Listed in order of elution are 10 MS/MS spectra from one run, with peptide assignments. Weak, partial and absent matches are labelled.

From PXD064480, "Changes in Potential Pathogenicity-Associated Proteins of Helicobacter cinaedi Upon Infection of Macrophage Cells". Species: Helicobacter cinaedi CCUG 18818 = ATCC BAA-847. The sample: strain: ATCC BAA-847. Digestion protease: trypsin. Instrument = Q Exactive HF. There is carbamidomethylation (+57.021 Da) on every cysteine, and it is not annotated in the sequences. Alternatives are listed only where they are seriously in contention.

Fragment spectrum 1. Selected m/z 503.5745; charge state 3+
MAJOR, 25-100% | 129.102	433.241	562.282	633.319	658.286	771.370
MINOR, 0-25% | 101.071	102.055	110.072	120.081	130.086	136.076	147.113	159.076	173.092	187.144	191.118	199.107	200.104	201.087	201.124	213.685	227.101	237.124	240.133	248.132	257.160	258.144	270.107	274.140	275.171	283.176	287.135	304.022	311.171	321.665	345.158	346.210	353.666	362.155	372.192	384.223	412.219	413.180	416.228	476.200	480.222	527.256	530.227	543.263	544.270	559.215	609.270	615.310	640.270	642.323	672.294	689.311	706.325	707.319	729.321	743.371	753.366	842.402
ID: SHHNVGGLPEWM[Oxidation]K with an M+1 precursor
Confidence in the match: 98%
PTMs: oxidation on M12
Taxon: Helicobacter cinaedi
Assigned peaks: 633.32: y11-H2O^2; 129.10: y1-H2O; 147.11: y1; 642.32: y11^2; 353.67: y5^2; 706.33: y5; 689.31: b7; 130.09: y1-NH3; 102.06: imm(E); 416.23: y3-CH4SO; 480.22: y3; 110.07: imm(H); 476.20: b4; 321.67: y5-CH4SO^2; 413.18: int(PEW); 672.29: b7-NH3; 609.27: y4; 345.16: b7^2; 362.16: b3

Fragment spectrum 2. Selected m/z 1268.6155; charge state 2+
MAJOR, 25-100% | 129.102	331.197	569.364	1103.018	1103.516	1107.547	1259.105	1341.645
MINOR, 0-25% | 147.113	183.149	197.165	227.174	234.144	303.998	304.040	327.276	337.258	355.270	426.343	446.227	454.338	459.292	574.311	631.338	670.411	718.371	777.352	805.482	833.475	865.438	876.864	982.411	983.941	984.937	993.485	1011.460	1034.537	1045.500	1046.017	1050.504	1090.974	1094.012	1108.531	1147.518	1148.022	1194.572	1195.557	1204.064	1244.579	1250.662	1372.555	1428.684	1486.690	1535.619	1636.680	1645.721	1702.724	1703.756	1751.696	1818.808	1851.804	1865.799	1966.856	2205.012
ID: KIIVDTYGGSCPHGGGAFSGKDPSK with an M+1 precursor
Confidence in the match: 99%
PTMs: only the fixed ones
Taxon: Helicobacter cinaedi
Assigned peaks: 331.20: y3; 1103.52: b22^2+i; 1103.02: b22^2; 129.10: y1-H2O; 1107.55: y12; 1341.65: y14; 1259.11: prec-H2O^2; 569.36: b5; 1702.72: y18; 446.23: y4; 1148.02: y23^2+i; 1195.56: y24-NH3^2; 1428.68: b13; 234.14: y2; 833.48: b7; 454.34: b4; 1094.01: b22-H2O^2; 631.34: y6; 355.27: b3; 1090.97: y22^2; 670.41: b6; 1966.86: y20; 1194.57: b11; 1034.54: b10; 337.26: b3-H2O; 718.37: y7; 1147.52: y23^2; 1865.80: y19; 993.49: y10; 227.17: int(II); 1050.50: y11; 426.34: a4; 574.31: y5; 865.44: y8; 1045.50: b21^2; 983.94: y20^2; 147.11: y1; 1204.06: y24^2; 327.28: a3; 805.48: a7; 2205.01: b22; 1244.58: y13; 1645.72: y17

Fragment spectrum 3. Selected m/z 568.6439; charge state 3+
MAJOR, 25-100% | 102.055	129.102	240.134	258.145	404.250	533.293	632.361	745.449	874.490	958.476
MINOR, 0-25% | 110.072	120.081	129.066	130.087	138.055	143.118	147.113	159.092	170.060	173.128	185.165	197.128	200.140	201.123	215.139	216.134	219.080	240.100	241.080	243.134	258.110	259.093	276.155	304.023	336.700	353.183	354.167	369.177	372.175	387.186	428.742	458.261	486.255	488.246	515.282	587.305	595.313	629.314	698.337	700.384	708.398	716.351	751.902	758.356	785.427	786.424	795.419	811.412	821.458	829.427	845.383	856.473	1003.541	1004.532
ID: LSKEELEEIVEKEK with an M+1 precursor
Confidence in the match: 99%
PTMs: none
Taxon: Helicobacter cinaedi
Assigned peaks: 129.10: y1-H2O; 632.36: y5; 533.29: y4; 745.45: y6; 404.25: y3; 874.49: y7; 102.06: imm(E); 958.48: b8; 258.15: y2-H2O; 587.31: b5; 215.14: int(EL-CO); 147.11: y1; 795.42: y13^2; 276.16: y2; 486.26: int(VEKE); 700.38: b6; 259.09: int(EE); 173.13: a2; 515.28: y4-H2O; 216.13: int(SK); 130.09: y1-NH3; 829.43: b7; 387.19: int(KEE); 243.13: int(EL); 372.18: int(EEL); 201.12: b2; 751.90: y12^2; 241.08: int(EE-H2O); 369.18: int(KEE-H2O); 856.47: y7-H2O; 428.74: y7-H2O^2; 354.17: int(EEL-H2O); 458.26: b4

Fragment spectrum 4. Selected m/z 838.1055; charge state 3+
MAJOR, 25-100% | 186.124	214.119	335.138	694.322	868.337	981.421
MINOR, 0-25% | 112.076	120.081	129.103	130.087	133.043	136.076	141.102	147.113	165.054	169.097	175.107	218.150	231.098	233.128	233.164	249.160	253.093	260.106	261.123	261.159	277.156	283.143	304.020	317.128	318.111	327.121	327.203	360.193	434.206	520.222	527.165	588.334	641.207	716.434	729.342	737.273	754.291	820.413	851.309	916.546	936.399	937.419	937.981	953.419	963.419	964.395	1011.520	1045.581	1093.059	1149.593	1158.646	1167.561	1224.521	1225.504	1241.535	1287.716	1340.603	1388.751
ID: NVIYFDDKQTEIESLKEQIAK with an M+1 precursor
Confidence in the match: 99%
PTMs: none
Taxon: Helicobacter cinaedi
Assigned peaks: 186.12: a2; 214.12: b2; 129.10: y1-H2O; 327.20: b3; 120.08: imm(F); 136.08: imm(Y); 1093.06: y18^2; 1149.59: y19^2; 1011.52: y17^2; 916.55: y8; 147.11: y1; 1045.58: y9; 716.43: y6; 937.98: y16^2; 1388.75: y12; 218.15: y2; 588.33: y5; 130.09: y1-NH3; 1287.72: y11

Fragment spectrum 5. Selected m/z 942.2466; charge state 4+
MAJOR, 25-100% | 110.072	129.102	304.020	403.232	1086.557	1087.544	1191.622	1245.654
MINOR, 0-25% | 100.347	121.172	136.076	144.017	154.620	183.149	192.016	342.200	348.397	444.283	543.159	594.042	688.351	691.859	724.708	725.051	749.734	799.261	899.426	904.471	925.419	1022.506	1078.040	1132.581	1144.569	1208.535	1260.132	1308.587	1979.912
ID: KGFLEVETPMLHPIPGGANARPFITHHNALDVER with an M+2 precursor
Confidence in the match: 60%
Competing matches: something unlisted (confidence 40%)
Assigned peaks: 1086.56: y20^2; 1191.62: y22^2; 110.07: imm(H); 1245.65: b11; 403.23: y3; 724.71: y20^3; 1078.04: y20-NH3^2; 342.20: int(LEV); 1132.58: b10; 904.47: b8; 691.86: b12^2; 1260.13: y23^2

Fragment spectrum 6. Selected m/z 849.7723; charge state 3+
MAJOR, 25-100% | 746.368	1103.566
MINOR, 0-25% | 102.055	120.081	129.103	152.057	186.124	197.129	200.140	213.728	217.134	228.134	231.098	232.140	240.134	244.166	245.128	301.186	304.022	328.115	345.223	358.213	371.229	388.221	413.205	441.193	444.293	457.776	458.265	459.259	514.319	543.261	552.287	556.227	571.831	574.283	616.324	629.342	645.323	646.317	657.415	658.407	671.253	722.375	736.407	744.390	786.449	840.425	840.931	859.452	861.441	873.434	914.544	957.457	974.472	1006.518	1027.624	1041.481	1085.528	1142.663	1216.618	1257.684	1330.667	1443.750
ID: KELSSAQETEINLPFITADASGPK with an M+1 precursor
Confidence in the match: 99%
PTMs: none
Taxon: Helicobacter cinaedi
Assigned peaks: 1103.57: y11; 746.37: y8; 859.45: y9; 245.13: int(PF); 1006.52: y10; 645.32: y7; 217.13: int(PF-CO); 1330.67: b12; 459.26: y5; 129.10: y1-H2O; 552.29: y11^2; 574.28: y6; 1216.62: b11; 228.13: int(IN); 388.22: y4; 873.43: b8; 1443.75: b13; 744.39: b7; 301.19: y3; 1085.53: b10-H2O; 358.21: int(LPF); 200.14: int(IN-CO); 543.26: b10-H2O^2; 120.08: imm(F); 616.32: b6; 231.10: int(ET); 974.47: b9; 371.23: b3; 240.13: b2-H2O; 957.46: b9-NH3; 722.38: b13^2; 244.17: y2; 458.27: b4; 102.06: imm(E)

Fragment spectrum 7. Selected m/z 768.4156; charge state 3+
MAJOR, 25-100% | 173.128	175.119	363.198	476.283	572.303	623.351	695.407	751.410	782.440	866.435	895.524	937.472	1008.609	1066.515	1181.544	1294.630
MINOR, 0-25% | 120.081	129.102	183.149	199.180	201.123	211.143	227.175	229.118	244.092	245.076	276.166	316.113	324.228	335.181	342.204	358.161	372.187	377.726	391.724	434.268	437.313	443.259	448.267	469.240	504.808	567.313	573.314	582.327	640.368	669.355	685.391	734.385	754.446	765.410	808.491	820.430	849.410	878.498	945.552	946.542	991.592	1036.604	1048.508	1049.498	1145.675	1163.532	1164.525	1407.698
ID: SIKNEPILLLDEADQFLSTR with an M+1 precursor
Confidence in the match: 99%
PTMs: none
Taxon: Helicobacter cinaedi
Assigned peaks: 1181.54: y10; 866.44: y7; 363.20: y3; 937.47: y8; 895.52: b8; 751.41: y6; 782.44: b7; 623.35: y5; 1066.52: y9; 1294.63: y11; 476.28: y4; 173.13: a2; 1008.61: b9; 175.12: y1; 572.30: b5; 199.18: int(IL-CO); 227.18: int(IL); 734.39: y6-NH3; 448.27: b8^2; 276.17: y2; 245.08: int(DE); 244.09: int(NE); 201.12: b2; 1048.51: y9-H2O; 324.23: int(PIL); 183.15: int(PI-CO); 229.12: int(LD); 878.50: b8-NH3; 342.20: int(LLD); 211.14: int(PI); 669.36: b6; 335.18: b6^2; 1407.70: y12; 1164.53: y10-NH3; 316.11: int(DEA); 372.19: int(KNE); 391.72: b7^2; 765.41: b7-NH3; 358.16: int(LDE); 1049.50: y9-NH3; 504.81: b9^2; 1163.53: y10-H2O; 469.24: y8^2; 120.08: imm(F); 437.31: int(PILL); 849.41: y7-NH3; 754.45: a7; 443.26: b4

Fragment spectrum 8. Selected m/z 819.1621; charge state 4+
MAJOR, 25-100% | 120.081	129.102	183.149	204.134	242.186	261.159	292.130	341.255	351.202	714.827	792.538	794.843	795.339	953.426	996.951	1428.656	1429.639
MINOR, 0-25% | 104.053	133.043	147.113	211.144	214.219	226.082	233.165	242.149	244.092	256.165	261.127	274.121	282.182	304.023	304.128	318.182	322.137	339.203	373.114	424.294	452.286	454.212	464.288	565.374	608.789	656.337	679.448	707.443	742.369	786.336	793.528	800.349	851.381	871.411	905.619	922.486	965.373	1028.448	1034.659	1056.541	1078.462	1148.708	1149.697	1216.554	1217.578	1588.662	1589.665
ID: LKVPIAGLIENMSGFICPDCGKEYDIFGK with an M+2 precursor
Confidence in the match: 99%
PTMs: only the fixed ones
Assigned peaks: 129.10: y1-H2O; 1428.66: y12; 120.08: imm(F); 795.34: y13^2+i; 714.83: y12^2; 351.20: y3; 794.84: y13^2; 792.54: b8; 204.13: y2; 242.19: b2; 996.95: y17^2; 292.13: int(SGF); 953.43: y16^2; 341.26: b3; 261.16: int(FI); 1589.67: y13+i; 679.45: b7; 1588.66: y13; 786.34: y13-NH3^2; 851.38: y14^2; 233.17: int(FI-CO); 211.14: b4-NH3^2; 1216.55: y10; 464.29: y4; 871.41: y7; 1148.71: b11; 452.29: int(PIAGL); 565.37: int(PIAGLI); 133.04: imm(C(cam)); 318.18: int(GFI); 147.11: y1; 742.37: y6; 339.20: int(PIAG); 1034.66: b10; 608.79: y10^2; 274.12: int(IC); 244.09: int(EN); 1056.54: y9; 282.18: int(PIA); 922.49: b17^2; 226.08: int(EN-H2O); 905.62: b9; 242.15: int(IAG); 104.05: imm(M)

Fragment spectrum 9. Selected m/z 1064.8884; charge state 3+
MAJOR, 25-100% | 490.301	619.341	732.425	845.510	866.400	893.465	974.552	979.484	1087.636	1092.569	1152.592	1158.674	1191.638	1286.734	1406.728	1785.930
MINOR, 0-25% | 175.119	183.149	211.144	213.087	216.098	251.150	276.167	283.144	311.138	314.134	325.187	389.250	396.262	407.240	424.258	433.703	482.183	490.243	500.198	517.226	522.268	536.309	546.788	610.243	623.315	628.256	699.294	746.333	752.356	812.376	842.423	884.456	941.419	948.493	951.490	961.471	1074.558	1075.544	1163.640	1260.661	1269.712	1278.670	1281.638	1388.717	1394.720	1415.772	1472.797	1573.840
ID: HLGVDTENLLVSQPDTGEQALEILETLTR with an M+1 precursor
Confidence in the match: 99%
PTMs: none
Taxon: Helicobacter cinaedi
Assigned peaks: 979.48: b9; 1092.57: b10; 866.40: b8; 974.55: y8; 1191.64: b11; 732.43: y6; 1087.64: y9; 1785.93: y16; 1158.67: y10; 845.51: y7; 619.34: y5; 1406.73: b13; 893.47: y16^2; 490.30: y4; 1286.73: y11; 490.24: b9^2; 628.26: int(PDTGEQ); 1472.80: y13; 500.20: int(PDTGE); 1388.72: b13-H2O; 314.13: int(PDT); 276.17: y2; 522.27: b5; 752.36: b7; 1278.67: b12; 433.70: b8^2; 951.49: a9; 213.09: int(PD); 1573.84: y14; 389.25: y3; 546.79: b10^2; 175.12: y1; 884.46: y16-H2O^2; 216.10: int(SQ); 251.15: b2; 1260.66: b12-H2O; 948.49: y17-H2O^2; 407.24: b4; 1415.77: y12; 1075.54: b10-NH3; 623.32: b6; 1269.71: y11-NH3; 1163.64: y21^2; 961.47: b9-H2O; 1074.56: b10-H2O

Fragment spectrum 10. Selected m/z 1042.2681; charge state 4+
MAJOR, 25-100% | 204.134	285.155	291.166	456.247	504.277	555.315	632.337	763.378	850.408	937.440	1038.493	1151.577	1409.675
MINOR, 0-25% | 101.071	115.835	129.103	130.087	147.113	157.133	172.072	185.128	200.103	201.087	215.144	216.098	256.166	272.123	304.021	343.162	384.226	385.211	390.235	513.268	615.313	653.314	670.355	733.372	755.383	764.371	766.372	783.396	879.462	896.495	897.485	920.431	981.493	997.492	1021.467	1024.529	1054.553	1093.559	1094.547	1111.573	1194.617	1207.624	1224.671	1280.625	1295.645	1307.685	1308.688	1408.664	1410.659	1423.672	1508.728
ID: ALAEAVNNLTNLTNSQASSLEQTAQAVEEITSSM[Oxidation]QNVSGK with an M+1 precursor
Confidence in the match: 85%
Competing matches: something unlisted (confidence 15%)
PTMs: oxidation on M34
Assigned peaks: 291.17: y3; 204.13: y2; 504.28: y5; 555.32: b6; 632.34: y6; 456.25: b5; 285.16: int(AVN); 185.13: b2; 157.13: a2; 385.21: b4; 390.24: y4; 896.50: b9; 129.10: y1-H2O; 256.17: b3; 272.12: int(AEA); 1224.67: b12; 201.09: int(AE); 615.31: y6-NH3; 1308.69: b13-NH3; 147.11: y1; 216.10: int(TN); 783.40: b8; 766.37: b8-NH3; 200.10: int(QA); 879.46: b9-NH3; 1094.55: b11-NH3; 1307.69: b13-H2O; 101.07: imm(Q); 130.09: y1-NH3; 1093.56: b11-H2O; 1207.62: b12-NH3; 1111.57: b11